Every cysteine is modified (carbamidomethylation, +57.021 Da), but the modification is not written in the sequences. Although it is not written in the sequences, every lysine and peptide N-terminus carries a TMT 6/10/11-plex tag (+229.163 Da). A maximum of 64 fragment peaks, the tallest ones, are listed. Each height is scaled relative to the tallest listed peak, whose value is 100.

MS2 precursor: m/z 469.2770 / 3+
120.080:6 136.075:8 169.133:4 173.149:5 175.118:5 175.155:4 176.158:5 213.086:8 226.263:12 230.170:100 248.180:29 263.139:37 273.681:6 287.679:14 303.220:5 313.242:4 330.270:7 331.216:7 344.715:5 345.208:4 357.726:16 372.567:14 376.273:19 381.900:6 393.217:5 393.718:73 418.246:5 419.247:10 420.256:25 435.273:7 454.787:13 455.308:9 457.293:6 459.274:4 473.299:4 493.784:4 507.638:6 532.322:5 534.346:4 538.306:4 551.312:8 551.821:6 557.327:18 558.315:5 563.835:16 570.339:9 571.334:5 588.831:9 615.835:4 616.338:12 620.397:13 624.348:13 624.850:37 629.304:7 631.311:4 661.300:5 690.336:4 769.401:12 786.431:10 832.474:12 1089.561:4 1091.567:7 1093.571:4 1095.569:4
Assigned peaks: 120.080 (Imm-F); 230.170 (intact tag); 263.139 (y2); 287.679 (b3^2+); 303.220 (a1); 331.216 (b1); 393.718 (b5^2+); 418.246 (b2); 538.306 (y7^2+); 557.327 (b3-NH3); 563.835 (b6-NH3^2+); 620.397 (y3); 769.401 (b5-NH3); 786.431 (b5); 832.474 (y5)
ID: TSRPDKPF 95%
Bonds covered: 5 of 7
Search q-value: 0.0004
Species: Homo sapiens
Neutral mass: 1404.809 Da
Stretches of unproven order: P4-D5, P7-F8

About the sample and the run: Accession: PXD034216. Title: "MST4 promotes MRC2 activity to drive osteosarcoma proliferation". The sample originates from Homo sapiens. Sample conditions: strain: SaOS-2; material: osteosarcoma cells; tmt mix: MST4 overexpression and empty vector control, three replicates each. The peptides result from digestion with trypsin. Recorded with HCD fragmentation (instrument: Orbitrap Fusion).